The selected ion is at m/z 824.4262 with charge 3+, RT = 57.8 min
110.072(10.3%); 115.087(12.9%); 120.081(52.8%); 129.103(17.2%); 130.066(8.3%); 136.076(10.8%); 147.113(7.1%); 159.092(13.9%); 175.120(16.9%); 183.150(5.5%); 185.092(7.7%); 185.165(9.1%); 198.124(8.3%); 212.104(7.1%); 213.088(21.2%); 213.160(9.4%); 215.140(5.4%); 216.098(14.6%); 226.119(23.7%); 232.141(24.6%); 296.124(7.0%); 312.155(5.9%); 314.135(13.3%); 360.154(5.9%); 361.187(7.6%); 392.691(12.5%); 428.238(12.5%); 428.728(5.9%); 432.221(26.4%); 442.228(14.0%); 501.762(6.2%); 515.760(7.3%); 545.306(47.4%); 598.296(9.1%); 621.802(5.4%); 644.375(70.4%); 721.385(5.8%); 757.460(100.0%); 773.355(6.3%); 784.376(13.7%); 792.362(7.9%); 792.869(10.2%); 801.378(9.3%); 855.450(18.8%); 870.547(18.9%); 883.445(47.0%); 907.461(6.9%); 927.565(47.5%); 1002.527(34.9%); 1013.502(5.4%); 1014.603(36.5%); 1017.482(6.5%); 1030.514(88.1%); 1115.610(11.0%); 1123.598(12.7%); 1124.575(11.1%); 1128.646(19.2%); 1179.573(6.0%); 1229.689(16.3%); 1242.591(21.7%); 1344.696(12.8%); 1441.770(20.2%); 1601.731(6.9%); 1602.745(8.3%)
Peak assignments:
175.120  y(1)
232.141  y(2)
361.187  y(3)
432.221  y(4)
545.306  y(5)
644.375  y(6)
757.460  y(7)
870.547  y(8)
927.565  y(9)
1014.603  y(10)
1128.646  y(11)
1229.689  y(12)
1441.770  y(14)
721.385  y(14)²⁺
226.119  b(2)
598.296  b(5)
784.376  b(6)
392.691  b(6)²⁺
883.445  b(7)
442.228  b(7)²⁺
1030.514  b(8)
515.760  b(8)²⁺
1242.591  b(10)
621.802  b(10)²⁺
1601.731  b(14)
801.378  b(14)²⁺
792.362  b(14)-H2O²⁺
198.124  a(2)
855.450  a(7)
185.092  int(PD-CO)
185.165  int(IV-CO)
213.088  int(PD)
213.160  int(IV)
216.098  int(TN)
296.124  int(PDT-H2O)
314.135  int(PDT)
360.154  int(FPD)
120.081  F immonium
159.092  W immonium
792.869  b(14)-H2O²⁺ 13C
1602.745  b(14) 13C
Possible peptides:
#1 PQTDRWVFPDTNSGIIVLAEGR - 99%
Mods: none
Mass error: -1.5 ppm
Matched intensity: 80%
Backbone bonds with an ion: 17 of 21
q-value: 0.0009
Neutral mass: 2470.257 Da

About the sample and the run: Enzyme used for proteolysis: trypsin. Fragmented by HCD.